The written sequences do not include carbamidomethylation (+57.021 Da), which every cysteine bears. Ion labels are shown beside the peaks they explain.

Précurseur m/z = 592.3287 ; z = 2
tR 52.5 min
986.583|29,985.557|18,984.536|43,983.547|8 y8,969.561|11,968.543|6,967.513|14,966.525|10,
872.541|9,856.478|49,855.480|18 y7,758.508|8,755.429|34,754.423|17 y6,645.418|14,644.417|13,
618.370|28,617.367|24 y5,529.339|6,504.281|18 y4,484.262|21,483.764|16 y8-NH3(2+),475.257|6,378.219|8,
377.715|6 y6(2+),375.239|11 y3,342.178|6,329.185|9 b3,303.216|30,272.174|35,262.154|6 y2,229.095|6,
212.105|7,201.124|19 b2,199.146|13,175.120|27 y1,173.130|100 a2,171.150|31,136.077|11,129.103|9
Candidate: SIQTHLELSR, firm
Modified residues: none; Explained intensity: 37%; Backbone bonds with an ion: 8 of 9; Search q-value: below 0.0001; Species: Bombyx mori; Measured neutral mass: 1182.643 Da; Order not shown by the fragments: S1-I2

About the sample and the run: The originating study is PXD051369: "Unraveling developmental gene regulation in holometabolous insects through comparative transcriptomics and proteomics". The sample originates from Bombyx mori. Conditions of this sample: material: whole animal; time: egg, freshly laid (white); stage: egg. Digestion: trypsin. Spectra were acquired by HCD fragmentation; the instrument was Orbitrap Exploris 480.